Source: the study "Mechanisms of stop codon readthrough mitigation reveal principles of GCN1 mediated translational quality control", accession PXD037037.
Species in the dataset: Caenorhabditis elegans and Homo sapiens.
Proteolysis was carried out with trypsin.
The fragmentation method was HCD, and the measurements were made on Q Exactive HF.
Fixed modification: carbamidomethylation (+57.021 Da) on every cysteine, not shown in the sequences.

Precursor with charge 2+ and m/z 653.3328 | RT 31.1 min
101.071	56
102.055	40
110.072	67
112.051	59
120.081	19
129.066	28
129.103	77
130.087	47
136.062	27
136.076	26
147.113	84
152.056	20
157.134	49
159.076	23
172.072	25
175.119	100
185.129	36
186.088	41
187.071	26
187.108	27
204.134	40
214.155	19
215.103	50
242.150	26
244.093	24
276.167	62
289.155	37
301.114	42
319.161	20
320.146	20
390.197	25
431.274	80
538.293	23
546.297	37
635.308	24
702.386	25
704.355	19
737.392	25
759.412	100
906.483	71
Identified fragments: 147.113 y1+, 431.274 y3+, 546.297 y4+, 702.386 y6+, 759.412 y7+, 906.483 y8+, 215.103 b2+, 129.103 y1-H2O+, 130.087 y1-NH3+, 187.108 a2+, 301.114 internal DGQ, 101.071 imm Q, 120.081 imm F
Possible identities: {"VDGQFGGVDQRK": "99%"}
PTMs: none; Molecular formula: C55H88N18O19; Calculated mass: 1304.6473 Da; Mass error: +2.9 ppm; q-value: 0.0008; Source protein: Tyrosine--tRNA ligase (yars-1, G5ED95); Residues: 190-201; Species: Caenorhabditis elegans; Order not shown by the fragments: V1-D2, G3-Q4, G7-V8, Q10-R11